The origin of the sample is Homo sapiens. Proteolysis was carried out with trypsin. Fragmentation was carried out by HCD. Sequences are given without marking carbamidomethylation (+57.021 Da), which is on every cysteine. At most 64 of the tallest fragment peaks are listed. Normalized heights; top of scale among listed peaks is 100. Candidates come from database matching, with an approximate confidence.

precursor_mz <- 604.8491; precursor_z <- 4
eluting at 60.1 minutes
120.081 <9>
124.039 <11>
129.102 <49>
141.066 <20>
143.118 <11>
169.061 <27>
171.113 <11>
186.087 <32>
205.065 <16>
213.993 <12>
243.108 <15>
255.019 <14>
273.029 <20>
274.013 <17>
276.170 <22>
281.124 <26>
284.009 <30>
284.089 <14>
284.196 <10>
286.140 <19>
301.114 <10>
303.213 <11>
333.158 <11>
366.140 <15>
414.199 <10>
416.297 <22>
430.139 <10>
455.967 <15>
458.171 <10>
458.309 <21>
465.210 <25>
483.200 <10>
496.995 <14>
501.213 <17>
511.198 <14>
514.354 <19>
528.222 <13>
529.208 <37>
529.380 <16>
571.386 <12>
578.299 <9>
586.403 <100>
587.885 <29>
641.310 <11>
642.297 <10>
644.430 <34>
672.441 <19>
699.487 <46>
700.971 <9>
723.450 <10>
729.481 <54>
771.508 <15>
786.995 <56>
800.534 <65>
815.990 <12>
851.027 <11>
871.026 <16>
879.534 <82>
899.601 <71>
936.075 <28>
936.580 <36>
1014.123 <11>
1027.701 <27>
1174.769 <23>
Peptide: ANGM[+15.9949]GVIGQDGLLFKVTLGLIRK [99%]
Error: +0.0 ppm
Share of listed intensity explained: 73%
Bonds covered: 19 of 22
Protein match: Exosome complex component RRP40 (EXOSC3, Q9NQT5)
Location: 187-209
Precursor neutral mass: 2415.367 Da
Order taken from the database: A1-N2, G5-V6, R22-K23
Marked peaks: 586.40 (y5), 879.53 (y16++), 899.60 (y8), 800.53 (y7), 787.00 (y14++), 729.48 (y13++), 129.10 (y1-H2O), 699.49 (y6), 529.21 (b6-NH3), 936.58 (y17++ M+1), 644.43 (y11++), 186.09 (b2), 587.89 (y10++), 936.08 (y17++), 1027.70 (y9), 169.06 (b2-NH3), 1174.77 (y10), 416.30 (y3), 276.17 (int FK), 514.35 (y9++), 286.14 (int DGL), 205.07 (int GM[+15.9949]), 529.38 (y4), 871.03 (y16-NH3++), 243.11 (b3), 528.22 (b6-H2O), 641.31 (b7-H2O), 1014.12 (y19++), 303.21 (y2), 143.12 (int IG-CO), 851.03 (y15++), 171.11 (int IG), 430.14 (b5-NH3), 284.20 (int GLL), 642.30 (b7-NH3), 301.11 (int GQD), 414.20 (int IGQD), 120.08 (imm. F), 700.97 (y12++)